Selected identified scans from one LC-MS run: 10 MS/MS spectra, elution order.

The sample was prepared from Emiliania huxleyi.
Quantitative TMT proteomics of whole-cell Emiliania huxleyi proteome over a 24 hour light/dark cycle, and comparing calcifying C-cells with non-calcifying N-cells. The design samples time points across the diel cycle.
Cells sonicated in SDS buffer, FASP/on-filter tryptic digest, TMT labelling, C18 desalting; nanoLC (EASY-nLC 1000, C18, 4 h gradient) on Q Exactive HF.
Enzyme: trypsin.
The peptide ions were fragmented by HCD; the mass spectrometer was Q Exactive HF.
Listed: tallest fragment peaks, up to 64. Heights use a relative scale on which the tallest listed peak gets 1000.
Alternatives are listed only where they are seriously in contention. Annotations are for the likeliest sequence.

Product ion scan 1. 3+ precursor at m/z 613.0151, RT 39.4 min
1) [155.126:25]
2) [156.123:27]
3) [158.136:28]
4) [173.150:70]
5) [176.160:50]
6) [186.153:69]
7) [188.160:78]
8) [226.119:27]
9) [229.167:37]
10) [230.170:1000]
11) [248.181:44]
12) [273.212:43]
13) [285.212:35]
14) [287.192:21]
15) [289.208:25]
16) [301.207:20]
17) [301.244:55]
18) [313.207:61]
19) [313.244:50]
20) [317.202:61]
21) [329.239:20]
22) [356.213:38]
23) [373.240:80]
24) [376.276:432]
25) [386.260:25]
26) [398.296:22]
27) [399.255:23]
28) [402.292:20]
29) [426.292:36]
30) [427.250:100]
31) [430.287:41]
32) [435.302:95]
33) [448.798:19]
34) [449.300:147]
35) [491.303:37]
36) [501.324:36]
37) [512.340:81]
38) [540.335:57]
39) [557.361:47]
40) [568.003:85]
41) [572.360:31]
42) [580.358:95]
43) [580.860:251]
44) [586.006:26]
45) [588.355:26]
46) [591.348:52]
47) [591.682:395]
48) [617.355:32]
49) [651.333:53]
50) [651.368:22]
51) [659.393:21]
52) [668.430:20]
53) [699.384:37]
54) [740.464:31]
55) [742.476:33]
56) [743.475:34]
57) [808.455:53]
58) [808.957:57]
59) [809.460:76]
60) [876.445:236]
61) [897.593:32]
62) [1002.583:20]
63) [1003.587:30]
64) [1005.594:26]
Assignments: 376.28 is y1 +K(tmt) | 491.30 is y2 +D | 651.33 is y3 +C(cam) | 876.45 is y5 +PQ | 617.36 is y6++ +K(tmt) | 427.25 is b2-CH4SO | 540.34 is b3-CH4SO | 897.59 is b4-CH4SO | 591.68 is p-CH4SO+++ | 230.17 is tag ion
Ranked matches:
1. (tmt)-M(ox)NIK(tmt)PQC(cam)DK(tmt)	confident, 99%

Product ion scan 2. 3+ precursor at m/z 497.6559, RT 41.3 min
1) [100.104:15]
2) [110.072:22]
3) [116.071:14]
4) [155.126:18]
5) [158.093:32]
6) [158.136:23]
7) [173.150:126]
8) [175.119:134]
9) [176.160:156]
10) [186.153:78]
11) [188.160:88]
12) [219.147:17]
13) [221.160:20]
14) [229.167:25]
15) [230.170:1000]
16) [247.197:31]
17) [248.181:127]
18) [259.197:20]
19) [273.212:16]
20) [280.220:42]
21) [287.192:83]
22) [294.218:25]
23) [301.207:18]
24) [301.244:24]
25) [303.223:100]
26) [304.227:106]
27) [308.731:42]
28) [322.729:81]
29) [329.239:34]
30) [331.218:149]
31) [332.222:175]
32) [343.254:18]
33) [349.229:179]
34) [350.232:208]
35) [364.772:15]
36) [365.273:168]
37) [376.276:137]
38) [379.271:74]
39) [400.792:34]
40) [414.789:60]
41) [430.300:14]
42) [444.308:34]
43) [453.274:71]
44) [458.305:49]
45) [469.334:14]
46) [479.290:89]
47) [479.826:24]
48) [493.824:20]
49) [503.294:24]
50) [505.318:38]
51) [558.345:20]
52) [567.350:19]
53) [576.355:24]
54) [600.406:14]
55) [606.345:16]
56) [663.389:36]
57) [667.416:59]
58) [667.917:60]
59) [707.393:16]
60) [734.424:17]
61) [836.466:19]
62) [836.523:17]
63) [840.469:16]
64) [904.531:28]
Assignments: 376.28 is y1 +K(tmt) | 505.32 is y2 +E | 576.36 is y3 +A | 663.39 is y4 +S | 734.42 is y5 +A | 904.53 is y7 +GL | 294.22 is b1++ +(tmt)-K(tmt) | 322.73 is b2++ +G | 379.27 is b3++ +L | 414.79 is b4++ +A | 458.31 is b5++ +S | 493.82 is b6++ +A | 558.35 is b7++ +E | 230.17 is tag ion
Ranked matches:
1. (tmt)-K(tmt)GLASAEK(tmt)	fairly confident, 90%

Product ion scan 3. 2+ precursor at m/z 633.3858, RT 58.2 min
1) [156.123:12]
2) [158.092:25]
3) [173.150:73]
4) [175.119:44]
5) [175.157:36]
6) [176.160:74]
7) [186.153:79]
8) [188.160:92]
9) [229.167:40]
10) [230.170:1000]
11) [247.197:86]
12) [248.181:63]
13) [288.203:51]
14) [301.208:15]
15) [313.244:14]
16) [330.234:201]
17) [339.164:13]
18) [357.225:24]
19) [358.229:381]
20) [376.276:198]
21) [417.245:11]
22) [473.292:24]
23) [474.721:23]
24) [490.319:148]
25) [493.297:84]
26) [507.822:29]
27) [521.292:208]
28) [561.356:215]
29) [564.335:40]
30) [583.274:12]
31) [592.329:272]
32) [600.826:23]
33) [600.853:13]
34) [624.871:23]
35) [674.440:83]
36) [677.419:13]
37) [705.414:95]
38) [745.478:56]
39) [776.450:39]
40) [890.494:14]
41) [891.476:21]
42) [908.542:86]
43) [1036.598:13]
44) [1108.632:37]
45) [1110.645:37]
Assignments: 376.28 is y1 +K(tmt) | 490.32 is y2 +N | 561.36 is y3 +A | 674.44 is y4 +I | 745.48 is y5 +A | 908.54 is y6 +Y | 358.23 is b1 +(tmt)-Q | 521.29 is b2 +Y | 592.33 is b3 +A | 705.41 is b4 +I | 776.45 is b5 +A | 890.49 is b6 +N | 473.29 is y2-NH3 | 330.23 is a1 | 493.30 is a2 | 564.34 is a3 | 677.42 is a4 | 624.87 is p-NH3++ | 230.17 is tag ion
Ranked matches:
1. (tmt)-QYAIANK(tmt)	confident, 99%

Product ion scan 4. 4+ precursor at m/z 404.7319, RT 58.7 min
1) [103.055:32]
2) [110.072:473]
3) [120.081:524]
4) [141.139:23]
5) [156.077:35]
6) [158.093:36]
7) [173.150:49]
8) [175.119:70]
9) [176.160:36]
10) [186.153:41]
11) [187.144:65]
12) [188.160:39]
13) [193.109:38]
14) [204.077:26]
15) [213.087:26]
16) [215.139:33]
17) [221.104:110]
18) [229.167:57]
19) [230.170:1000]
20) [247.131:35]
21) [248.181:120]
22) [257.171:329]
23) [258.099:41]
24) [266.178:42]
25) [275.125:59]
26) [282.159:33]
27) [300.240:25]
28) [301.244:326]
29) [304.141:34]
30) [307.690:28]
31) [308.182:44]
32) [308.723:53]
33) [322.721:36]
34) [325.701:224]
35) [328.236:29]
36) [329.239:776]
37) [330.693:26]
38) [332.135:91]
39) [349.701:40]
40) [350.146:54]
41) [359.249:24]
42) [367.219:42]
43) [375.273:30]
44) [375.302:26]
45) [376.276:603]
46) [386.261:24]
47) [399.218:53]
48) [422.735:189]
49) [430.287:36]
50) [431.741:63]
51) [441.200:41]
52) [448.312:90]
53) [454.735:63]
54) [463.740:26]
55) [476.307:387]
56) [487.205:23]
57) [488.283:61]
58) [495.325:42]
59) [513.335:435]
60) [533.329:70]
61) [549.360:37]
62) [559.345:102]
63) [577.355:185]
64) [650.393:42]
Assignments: 376.28 is y1 +K(tmt) | 513.34 is y2 +H | 257.17 is y2++ | 650.39 is y3 +H | 325.70 is y3++ | 399.22 is y4++ +M(ox) | 463.74 is y5++ +E | 329.24 is b1 +(tmt)-V | 476.31 is b2 +F | 577.36 is b3 +T | 359.25 is y1-NH3 | 495.33 is y2-H2O | 367.22 is y4-CH4SO++ | 431.74 is y5-CH4SO++ | 454.74 is y5-H2O++ | 559.35 is b3-H2O | 301.24 is a1 | 448.31 is a2 | 549.36 is a3 | 187.14 is internal-TI-CO | 215.14 is internal-TI | 247.13 is internal-HH-CO | 275.13 is internal-HH | 110.07 is H immonium | 120.08 is F immonium | 230.17 is tag ion
Ranked matches:
1. (tmt)-VFTIEM(ox)HHK(tmt)	confident, 99%

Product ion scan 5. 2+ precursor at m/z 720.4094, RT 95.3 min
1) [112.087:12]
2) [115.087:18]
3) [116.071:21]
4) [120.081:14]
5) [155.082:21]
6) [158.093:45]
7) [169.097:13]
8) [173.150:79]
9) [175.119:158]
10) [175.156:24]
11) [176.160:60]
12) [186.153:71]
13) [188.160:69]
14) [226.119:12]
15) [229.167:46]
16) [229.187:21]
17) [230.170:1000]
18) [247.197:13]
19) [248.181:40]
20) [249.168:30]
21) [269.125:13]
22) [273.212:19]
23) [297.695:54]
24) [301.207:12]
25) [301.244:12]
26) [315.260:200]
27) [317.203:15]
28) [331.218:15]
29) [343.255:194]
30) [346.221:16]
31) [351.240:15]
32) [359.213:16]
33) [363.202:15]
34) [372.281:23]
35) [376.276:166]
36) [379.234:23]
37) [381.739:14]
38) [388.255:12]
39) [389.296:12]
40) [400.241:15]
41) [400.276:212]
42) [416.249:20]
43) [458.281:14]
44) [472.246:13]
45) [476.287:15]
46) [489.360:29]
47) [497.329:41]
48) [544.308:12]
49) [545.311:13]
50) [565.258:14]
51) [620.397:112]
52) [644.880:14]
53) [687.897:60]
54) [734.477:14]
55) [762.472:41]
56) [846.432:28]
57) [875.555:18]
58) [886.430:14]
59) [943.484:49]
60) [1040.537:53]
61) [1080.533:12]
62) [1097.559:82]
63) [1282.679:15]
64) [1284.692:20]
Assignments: 175.12 is y1 +R | 565.26 is y5 | 846.43 is y8 +PAL | 943.48 is y9 +P | 472.25 is y9++ | 1040.54 is y10 +P | 1097.56 is y11 +G | 343.26 is b1 +(tmt)-L | 400.28 is b2 +G | 497.33 is b3 +P | 762.47 is b6 +PPA | 875.56 is b7 +L | 158.09 is y1-NH3 | 1080.53 is y11-NH3 | 315.26 is a1 | 372.28 is a2 | 734.48 is a6 | 363.20 is internal-PPPA | 379.23 is internal-PPAL | 476.29 is internal-PPPAL | 112.09 is R-NH3 immonium | 230.17 is tag ion
Ranked matches:
1. (tmt)-LGPPPALSSSER	confident, 99%

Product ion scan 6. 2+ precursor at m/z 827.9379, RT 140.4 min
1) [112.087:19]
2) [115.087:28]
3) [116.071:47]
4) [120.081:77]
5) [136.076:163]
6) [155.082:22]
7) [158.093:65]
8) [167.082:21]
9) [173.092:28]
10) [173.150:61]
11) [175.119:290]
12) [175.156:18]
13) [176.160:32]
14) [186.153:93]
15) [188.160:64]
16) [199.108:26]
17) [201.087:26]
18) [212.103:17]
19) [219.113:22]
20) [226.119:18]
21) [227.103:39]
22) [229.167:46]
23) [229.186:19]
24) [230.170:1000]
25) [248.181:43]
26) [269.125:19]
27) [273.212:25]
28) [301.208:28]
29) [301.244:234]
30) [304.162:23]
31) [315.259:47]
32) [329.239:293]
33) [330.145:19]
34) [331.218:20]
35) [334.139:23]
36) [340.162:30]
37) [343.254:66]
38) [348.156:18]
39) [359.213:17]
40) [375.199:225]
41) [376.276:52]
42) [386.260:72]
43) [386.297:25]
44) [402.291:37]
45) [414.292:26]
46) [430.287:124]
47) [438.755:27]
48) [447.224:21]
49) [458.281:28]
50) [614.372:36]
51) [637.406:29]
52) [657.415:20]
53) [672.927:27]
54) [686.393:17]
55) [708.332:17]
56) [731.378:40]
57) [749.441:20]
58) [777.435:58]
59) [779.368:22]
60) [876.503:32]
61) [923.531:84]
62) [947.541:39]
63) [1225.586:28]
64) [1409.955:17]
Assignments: 175.12 is y1 +R | 304.16 is y2 +E | 375.20 is y3 +A | 708.33 is y6 +FAD | 779.37 is y7 +A | 1225.59 is y11 | 329.24 is b1 +(tmt)-V | 430.29 is b2 +T | 614.37 is b4 +PS | 777.44 is b5 +Y | 876.50 is b6 +V | 947.54 is b7 +A | 158.09 is y1-NH3 | 301.24 is a1 | 402.29 is a2 | 749.44 is a5 | 173.09 is internal-AE-CO | 199.11 is internal-TP | 201.09 is internal-AE | 219.11 is internal-AF | 330.15 is internal-PSY-H2O | 334.14 is internal-FAD | 348.16 is internal-PSY | 447.22 is internal-PSYV | 112.09 is R-NH3 immonium | 120.08 is F immonium | 136.08 is Y immonium | 230.17 is tag ion
Ranked matches:
1. (tmt)-VTPSYVAFADAER	confident, 99%

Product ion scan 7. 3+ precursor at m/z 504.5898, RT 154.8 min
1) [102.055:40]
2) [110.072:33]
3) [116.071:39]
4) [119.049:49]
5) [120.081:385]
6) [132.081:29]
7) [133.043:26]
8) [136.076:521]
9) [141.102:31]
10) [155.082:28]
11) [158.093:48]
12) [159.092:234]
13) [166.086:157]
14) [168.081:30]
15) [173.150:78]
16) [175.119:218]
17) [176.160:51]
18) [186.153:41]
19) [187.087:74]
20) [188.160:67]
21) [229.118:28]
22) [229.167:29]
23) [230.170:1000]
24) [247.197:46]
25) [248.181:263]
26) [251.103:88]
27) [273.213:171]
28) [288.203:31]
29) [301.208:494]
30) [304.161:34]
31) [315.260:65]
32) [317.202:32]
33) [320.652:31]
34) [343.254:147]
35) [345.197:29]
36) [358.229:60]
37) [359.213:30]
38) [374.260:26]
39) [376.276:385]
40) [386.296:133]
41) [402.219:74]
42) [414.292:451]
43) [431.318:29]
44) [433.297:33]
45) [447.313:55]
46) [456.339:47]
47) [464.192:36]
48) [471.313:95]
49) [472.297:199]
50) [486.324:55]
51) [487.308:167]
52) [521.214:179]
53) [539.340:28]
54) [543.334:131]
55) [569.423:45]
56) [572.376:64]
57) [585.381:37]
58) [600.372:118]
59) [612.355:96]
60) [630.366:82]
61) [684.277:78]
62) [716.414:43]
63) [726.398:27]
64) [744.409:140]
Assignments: 175.12 is y1 +R | 304.16 is y2 +E | 464.19 is y3 +C(cam) | 521.21 is y4 +G | 684.28 is y5 +Y | 301.21 is b1 +(tmt)-A | 414.29 is b2 +I | 600.37 is b3 +W | 158.09 is y1-NH3 | 273.21 is a1 | 386.30 is a2 | 572.38 is a3 | 102.06 is E immonium | 133.04 is C(cam) immonium | 136.08 is Y immonium | 159.09 is W immonium | 230.17 is tag ion
Ranked matches:
1. (tmt)-AIWLDYGC(cam)ER	confident, 99%

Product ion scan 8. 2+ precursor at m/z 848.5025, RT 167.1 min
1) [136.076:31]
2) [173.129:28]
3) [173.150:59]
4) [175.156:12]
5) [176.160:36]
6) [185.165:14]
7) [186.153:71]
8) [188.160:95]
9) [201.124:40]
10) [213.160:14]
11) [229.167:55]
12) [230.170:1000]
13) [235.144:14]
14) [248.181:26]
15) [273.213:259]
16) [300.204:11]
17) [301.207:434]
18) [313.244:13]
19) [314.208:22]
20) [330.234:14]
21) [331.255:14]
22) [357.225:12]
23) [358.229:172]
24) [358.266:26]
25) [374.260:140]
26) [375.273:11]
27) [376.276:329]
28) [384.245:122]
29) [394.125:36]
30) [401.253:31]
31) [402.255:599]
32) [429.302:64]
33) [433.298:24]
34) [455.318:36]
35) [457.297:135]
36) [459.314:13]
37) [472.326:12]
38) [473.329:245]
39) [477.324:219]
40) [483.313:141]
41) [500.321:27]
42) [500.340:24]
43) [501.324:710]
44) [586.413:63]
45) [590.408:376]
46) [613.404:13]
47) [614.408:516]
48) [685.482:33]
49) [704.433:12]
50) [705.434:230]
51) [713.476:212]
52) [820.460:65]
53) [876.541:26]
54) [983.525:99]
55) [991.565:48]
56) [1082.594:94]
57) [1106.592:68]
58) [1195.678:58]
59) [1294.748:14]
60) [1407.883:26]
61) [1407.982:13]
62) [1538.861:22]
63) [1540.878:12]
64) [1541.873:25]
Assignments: 376.28 is y1 +K(tmt) | 477.32 is y2 +T | 590.41 is y3 +L | 705.43 is y4 +D | 820.46 is y5 +D | 983.53 is y6 +Y | 1082.59 is y7 +V | 1195.68 is y8 +I | 1294.75 is y9 +V | 301.21 is b1 +(tmt)-A | 402.26 is b2 +T | 501.32 is b3 +V | 614.41 is b4 +I | 713.48 is b5 +V | 876.54 is b6 +Y | 991.57 is b7 +D | 1106.59 is b8 +D | 358.27 is y1-H2O | 459.31 is y2-H2O | 384.25 is b2-H2O | 483.31 is b3-H2O | 273.21 is a1 | 374.26 is a2 | 473.33 is a3 | 586.41 is a4 | 685.48 is a5 | 173.13 is internal-TV-CO | 185.17 is internal-VI-CO | 201.12 is internal-TV | 213.16 is internal-VI | 314.21 is internal-TVI | 394.13 is internal-YDD | 136.08 is Y immonium | 230.17 is tag ion
Ranked matches:
1. (tmt)-ATVIVYDDLTK(tmt)	confident, 99%

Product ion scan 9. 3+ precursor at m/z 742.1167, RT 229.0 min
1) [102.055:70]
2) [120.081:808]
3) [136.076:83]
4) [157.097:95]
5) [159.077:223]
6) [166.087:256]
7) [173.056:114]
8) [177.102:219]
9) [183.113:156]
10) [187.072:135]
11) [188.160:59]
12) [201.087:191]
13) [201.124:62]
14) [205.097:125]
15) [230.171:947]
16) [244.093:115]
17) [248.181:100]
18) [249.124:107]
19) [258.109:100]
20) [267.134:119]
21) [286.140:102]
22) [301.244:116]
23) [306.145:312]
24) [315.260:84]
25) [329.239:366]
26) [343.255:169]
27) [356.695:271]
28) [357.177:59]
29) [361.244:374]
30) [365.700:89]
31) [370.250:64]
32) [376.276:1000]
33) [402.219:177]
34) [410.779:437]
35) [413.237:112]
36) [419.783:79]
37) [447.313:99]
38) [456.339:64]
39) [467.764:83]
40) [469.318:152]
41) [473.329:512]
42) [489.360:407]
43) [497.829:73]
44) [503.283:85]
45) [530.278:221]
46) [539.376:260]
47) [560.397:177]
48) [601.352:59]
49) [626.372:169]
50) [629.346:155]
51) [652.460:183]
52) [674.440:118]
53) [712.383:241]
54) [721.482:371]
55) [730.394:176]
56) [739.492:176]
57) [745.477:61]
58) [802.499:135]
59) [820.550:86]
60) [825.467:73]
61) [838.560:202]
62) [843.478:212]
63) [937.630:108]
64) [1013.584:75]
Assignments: 376.28 is y1 +K(tmt) | 489.36 is y2 +L | 560.40 is y3 +A | 674.44 is y4 +N | 745.48 is y5 +A | 802.50 is y6 +G | 843.48 is y15++ | 329.24 is b1 +(tmt)-V | 539.38 is b3 +PI | 652.46 is b4 +L | 739.49 is b5 +S | 838.56 is b6 +V | 937.63 is b7 +V | 1013.58 is y8-NH3 | 721.48 is b5-H2O | 820.55 is b6-H2O | 301.24 is a1 | 258.11 is internal-GEA | 286.14 is internal-VGE | 357.18 is internal-VGEA | 102.06 is E immonium | 230.17 is tag ion
Ranked matches:
1. (tmt)-VPILSVVGEAEVGANALK(tmt)	confident, 99%

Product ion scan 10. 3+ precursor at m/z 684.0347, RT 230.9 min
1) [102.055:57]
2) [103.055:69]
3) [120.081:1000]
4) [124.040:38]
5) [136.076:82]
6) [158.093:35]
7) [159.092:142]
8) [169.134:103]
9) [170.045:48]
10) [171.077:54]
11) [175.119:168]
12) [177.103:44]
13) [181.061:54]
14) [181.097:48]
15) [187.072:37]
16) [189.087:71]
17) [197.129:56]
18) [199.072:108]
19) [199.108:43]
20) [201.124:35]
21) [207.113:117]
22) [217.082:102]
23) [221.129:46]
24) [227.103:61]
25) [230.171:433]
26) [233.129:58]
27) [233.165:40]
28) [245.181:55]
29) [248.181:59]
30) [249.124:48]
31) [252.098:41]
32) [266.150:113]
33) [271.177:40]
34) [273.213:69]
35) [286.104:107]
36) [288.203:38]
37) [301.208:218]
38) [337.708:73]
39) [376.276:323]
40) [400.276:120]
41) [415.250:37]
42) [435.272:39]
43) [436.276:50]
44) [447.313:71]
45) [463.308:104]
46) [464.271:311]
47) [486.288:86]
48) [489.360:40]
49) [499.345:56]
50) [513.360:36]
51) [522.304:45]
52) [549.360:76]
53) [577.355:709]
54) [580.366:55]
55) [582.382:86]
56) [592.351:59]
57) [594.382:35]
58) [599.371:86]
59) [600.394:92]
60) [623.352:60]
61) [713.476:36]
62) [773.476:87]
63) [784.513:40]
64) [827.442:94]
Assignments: 175.12 is y1 +R | 288.20 is y2 +L | 435.27 is y3 +F | 522.30 is y4 +S | 623.35 is y5 +T | 827.44 is y7 +GF | 301.21 is b1 +(tmt)-A | 464.27 is b2 +Y | 577.36 is b3 +L | 773.48 is b5 +PV | 158.09 is y1-NH3 | 271.18 is y2-NH3 | 273.21 is a1 | 436.28 is a2 | 549.36 is a3 | 169.13 is internal-PV-CO | 171.08 is internal-TS-H2O | 189.09 is internal-TS | 197.13 is internal-PV | 199.07 is internal-SE-H2O | 217.08 is internal-SE | 221.13 is internal-FT-CO | 249.12 is internal-FT | 102.06 is E immonium | 120.08 is F immonium | 136.08 is Y immonium | 230.17 is tag ion
Ranked matches:
1. (tmt)-AYLPVSESFGFTSFLR	confident, 99%